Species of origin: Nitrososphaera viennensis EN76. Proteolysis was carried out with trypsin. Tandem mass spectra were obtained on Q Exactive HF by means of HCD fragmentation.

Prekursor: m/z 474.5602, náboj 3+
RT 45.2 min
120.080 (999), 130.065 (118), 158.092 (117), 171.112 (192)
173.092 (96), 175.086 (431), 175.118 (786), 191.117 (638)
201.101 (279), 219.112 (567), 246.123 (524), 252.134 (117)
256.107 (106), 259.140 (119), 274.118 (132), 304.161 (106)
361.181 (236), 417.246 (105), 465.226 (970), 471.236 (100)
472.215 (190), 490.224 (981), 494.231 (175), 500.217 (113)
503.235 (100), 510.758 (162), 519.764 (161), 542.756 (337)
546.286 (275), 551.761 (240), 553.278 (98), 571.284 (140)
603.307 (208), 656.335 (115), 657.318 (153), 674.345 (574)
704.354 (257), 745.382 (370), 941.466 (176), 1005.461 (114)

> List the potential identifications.
FATPPGM[Oxidation]TIEADR - 0.99

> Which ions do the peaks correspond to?
120.080 -> immonium F, 158.092 -> y1-NH3, 173.092 -> internal-AT, 175.118 -> y1, 191.117 -> a2, 201.101 -> b2-H2O, 219.112 -> b2, 252.134 -> internal-PPG, 361.181 -> y3, 471.236 -> y9-CH4SO++, 472.215 -> y4-H2O, 490.224 -> y4, 494.231 -> y9-H2O++, 500.217 -> internal-PPGM[Oxidation]T, 503.235 -> y9++, 519.764 -> y10-CH4SO++, 542.756 -> y10-H2O++, 551.761 -> y10++, 553.278 -> b6-H2O, 571.284 -> b6, 603.307 -> y5, 704.354 -> y6, 941.466 -> y9-CH4SO, 1005.461 -> y9

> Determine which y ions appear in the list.
y1, y3, y4, y5, y6, y9 and y10.

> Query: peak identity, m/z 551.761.
Identity of m/z 551.761: y10++ - the last 10 residues (PPGMTIEADR), charge 2+.

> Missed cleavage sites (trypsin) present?
Zero.

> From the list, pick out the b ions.
b2 and b6.